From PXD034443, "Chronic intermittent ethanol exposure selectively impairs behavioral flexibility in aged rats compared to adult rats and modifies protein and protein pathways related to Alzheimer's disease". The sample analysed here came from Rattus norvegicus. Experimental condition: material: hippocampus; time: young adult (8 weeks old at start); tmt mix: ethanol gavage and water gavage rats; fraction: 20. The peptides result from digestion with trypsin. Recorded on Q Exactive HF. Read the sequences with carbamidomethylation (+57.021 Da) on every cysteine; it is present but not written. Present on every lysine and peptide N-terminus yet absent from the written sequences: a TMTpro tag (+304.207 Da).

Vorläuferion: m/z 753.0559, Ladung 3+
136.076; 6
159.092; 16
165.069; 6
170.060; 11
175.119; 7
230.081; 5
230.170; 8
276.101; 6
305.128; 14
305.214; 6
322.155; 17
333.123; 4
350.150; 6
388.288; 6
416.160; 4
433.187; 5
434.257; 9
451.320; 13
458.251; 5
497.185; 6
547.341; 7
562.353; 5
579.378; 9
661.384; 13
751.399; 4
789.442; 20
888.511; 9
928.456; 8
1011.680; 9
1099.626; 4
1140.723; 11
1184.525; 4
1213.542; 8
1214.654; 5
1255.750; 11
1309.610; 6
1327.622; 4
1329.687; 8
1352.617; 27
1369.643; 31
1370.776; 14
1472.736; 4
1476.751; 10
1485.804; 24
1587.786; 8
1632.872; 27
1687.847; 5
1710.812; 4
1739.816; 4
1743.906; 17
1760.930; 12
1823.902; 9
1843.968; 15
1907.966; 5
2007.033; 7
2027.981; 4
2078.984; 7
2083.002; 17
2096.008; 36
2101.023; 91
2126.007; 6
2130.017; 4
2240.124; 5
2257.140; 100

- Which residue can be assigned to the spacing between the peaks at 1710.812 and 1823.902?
  The spacing of 113.090 matches leucine or isoleucine (L/I), whose residue mass is 113.084.

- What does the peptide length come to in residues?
  A total of 17 residues.

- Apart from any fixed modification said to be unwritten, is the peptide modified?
  No.

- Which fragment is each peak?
  y1 (175.119) | y3 (458.251) | y7 (928.456) | y12 (1369.643) | y15 (1710.812) | y16 (1823.902) | b1 (434.257) | b2 (547.341) | b3 (661.384) | b4 (789.442) | b5 (888.511) | b10 (1329.687) | y6-NH3 (751.399) | y10-NH3 (1184.525) | y12-NH3 (1352.617) | precursor (2257.140) | imm W (159.092) | intact tag (305.214)

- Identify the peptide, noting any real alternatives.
  ELNQVPASGECPGRPWR, probability 99%

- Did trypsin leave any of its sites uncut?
  Zero missed sites.